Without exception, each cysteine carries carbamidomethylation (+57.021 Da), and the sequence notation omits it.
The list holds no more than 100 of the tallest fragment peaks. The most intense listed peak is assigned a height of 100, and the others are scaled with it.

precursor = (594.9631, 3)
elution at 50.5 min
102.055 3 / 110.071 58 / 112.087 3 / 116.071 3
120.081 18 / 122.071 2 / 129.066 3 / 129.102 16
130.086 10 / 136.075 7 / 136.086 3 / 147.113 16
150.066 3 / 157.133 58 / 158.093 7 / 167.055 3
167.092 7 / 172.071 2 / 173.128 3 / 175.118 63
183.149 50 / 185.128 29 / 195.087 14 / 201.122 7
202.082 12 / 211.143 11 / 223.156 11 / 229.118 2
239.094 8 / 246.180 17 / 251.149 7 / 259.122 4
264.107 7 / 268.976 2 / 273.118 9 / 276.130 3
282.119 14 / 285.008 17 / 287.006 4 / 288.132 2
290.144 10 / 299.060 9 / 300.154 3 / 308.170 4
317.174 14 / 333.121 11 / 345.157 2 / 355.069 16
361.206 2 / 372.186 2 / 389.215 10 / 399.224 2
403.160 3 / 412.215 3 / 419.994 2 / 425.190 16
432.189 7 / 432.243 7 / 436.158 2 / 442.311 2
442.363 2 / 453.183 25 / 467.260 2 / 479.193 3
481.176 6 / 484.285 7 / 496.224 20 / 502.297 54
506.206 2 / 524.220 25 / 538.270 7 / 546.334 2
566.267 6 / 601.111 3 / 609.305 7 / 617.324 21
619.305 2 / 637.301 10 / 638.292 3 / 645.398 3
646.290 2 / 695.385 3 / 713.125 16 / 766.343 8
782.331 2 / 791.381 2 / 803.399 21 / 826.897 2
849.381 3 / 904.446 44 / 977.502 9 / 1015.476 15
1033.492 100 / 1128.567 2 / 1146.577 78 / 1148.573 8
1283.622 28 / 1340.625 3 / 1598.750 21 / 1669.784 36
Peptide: IAGNSGHIETWDLVDR
Estimated probability: 99%
PTMs: none
Chemical formula: C77H119N23O26
Calculated mass: 1781.8697 Da
Precursor error: -1.2 ppm
Backbone bonds with an ion: 12 of 15
Residues whose order the peaks leave open: G3-G6
Assignments:
- 102.055: imm E
- 110.071: imm H
- 112.087: imm R-NH3
- 129.066: internal AG
- 157.133: a2
- 158.093: y1-NH3
- 167.092: internal GH-CO
- 172.071: internal GN
- 175.118: y1
- 185.128: b2
- 195.087: internal GH
- 201.122: internal DL-CO
- 202.082: internal NS
- 223.156: internal HI-CO
- 229.118: internal DL
- 251.149: internal HI
- 264.107: internal SGH-H2O
- 273.118: y2-NH3
- 282.119: internal SGH
- 288.132: internal TW
- 290.144: y2
- 308.170: internal GHI
- 372.186: y3-NH3
- 389.215: y3
- 403.160: internal TWD
- 484.285: y4-H2O
- 502.297: y4
- 609.305: a7
- 617.324: y5
- 637.301: b7
- 803.399: y6
- 904.446: y7
- 1015.476: y8-H2O
- 1033.492: y8
- 1128.567: y9-H2O
- 1146.577: y9
- 1283.622: y10
- 1598.750: y14
- 1669.784: y15

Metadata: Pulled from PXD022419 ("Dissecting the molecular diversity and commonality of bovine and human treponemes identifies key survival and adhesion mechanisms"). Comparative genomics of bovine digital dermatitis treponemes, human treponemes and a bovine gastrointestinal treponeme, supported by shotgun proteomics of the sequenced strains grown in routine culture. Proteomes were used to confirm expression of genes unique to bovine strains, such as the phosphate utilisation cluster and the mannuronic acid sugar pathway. Conditions of this sample: material: cell pellet. The protein sample was treated with trypsin for digestion. The mass spectrometer used for acquisition was Q Exactive.